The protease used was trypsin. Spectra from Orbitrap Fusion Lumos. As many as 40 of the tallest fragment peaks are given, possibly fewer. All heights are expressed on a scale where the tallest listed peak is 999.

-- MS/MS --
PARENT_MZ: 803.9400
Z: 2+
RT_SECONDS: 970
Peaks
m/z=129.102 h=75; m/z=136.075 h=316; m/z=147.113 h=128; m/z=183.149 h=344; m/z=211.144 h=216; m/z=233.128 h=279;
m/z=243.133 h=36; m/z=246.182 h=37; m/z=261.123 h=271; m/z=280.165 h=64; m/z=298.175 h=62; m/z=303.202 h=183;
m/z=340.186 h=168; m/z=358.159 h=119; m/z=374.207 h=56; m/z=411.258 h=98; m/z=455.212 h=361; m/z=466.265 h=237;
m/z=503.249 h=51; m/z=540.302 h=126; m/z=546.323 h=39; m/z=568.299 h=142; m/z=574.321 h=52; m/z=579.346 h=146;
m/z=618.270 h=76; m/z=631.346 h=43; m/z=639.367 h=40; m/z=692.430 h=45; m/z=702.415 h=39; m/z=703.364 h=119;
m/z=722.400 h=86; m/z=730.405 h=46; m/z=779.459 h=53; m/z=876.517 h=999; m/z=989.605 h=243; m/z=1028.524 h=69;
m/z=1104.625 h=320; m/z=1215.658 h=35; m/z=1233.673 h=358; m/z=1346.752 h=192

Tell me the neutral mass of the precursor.
That works out to 1605.865 Da: (m/z − 1.00728) × 2.

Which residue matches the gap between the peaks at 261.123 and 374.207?
The spacing of 113.084 matches leucine or isoleucine (L/I), whose residue mass is 113.084.

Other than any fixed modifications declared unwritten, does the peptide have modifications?
No, none.

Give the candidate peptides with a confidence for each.
YPLEDLPSLLYGVK
Confidence: very high

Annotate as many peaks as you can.
876.517: y_8
455.212: internal PLED
1233.673: y_11
183.149: internal PL-CO
1104.625: y_10
136.075: immonium Y
233.128: a_2
261.123: b_2
989.605: y_9
466.265: y_4
211.144: internal PL
1346.752: y_12
303.202: y_3
340.186: internal PLE
579.346: y_5
568.299: internal PLEDL
147.113: y_1
358.159: internal LED
411.258: internal LPSL
722.400: y_13++
618.270: b_5
129.102: y_1-H2O
1028.524: b_9
280.165: internal LPS-H2O
298.175: internal LPS
374.207: b_3
779.459: y_7
574.321: internal PSLLY
503.249: b_4
692.430: y_6
631.346: internal PSLLYG
246.182: y_2
243.133: internal LE
1215.658: y_11-H2O

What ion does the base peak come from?
m/z 876.517 = y_8; the last 8 residues (PSLLYGVK), charge 1+.

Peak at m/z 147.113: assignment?
Identity of m/z 147.113: y_1 - the last residue (K), charge 1+.

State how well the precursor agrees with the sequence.
With a calculated m/z of 803.9400, the error comes to 0.0 ppm.